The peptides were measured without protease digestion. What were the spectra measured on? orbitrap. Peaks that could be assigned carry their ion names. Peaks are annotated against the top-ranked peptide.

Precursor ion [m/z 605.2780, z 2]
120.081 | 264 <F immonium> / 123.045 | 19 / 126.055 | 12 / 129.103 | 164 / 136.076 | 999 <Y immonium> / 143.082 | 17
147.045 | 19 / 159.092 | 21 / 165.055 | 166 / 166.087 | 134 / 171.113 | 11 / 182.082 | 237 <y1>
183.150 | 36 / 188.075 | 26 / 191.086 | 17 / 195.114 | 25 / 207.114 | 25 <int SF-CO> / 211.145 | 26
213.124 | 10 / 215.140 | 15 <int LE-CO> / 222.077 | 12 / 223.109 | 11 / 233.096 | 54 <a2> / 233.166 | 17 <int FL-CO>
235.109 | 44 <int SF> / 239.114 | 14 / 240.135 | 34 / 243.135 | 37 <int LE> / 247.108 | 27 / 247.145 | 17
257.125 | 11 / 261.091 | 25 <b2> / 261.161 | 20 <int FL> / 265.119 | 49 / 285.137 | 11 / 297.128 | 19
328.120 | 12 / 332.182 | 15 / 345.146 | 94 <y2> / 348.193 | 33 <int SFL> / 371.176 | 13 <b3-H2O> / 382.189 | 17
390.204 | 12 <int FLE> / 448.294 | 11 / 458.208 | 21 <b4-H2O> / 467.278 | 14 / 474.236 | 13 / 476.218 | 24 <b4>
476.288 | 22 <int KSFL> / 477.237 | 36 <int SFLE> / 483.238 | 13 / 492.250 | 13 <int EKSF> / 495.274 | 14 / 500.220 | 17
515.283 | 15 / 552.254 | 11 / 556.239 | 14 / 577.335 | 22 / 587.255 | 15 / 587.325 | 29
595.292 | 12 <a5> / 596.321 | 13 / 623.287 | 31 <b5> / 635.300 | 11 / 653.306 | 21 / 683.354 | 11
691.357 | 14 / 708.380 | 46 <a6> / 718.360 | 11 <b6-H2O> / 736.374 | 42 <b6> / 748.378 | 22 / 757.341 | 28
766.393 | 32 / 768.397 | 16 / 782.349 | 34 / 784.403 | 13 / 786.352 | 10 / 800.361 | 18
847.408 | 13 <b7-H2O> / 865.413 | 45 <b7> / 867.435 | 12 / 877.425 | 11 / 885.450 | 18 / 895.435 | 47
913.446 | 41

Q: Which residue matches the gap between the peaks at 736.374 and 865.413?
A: The gap is 129.039, which matches glutamate (E), residue mass 129.043.

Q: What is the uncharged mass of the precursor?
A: It is 1208.541 Da, since (m/z − 1.00728) × 2 gives that value.

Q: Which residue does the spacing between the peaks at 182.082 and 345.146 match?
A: Delta = 163.064; match: tyrosine (Y) (residue mass 163.063).

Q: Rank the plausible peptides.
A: MEKSFLEYY (99%)

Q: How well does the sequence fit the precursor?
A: Theoretical m/z 605.2785; mass error -0.8 ppm.

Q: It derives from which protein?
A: Ubiquitin-conjugating enzyme E2 Z (UBE2Z, Q9H832), residues 271 to 279.

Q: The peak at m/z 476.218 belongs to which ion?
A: What appears at m/z 476.218 is b4, namely the first 4 residues (MEKS), charge 1+.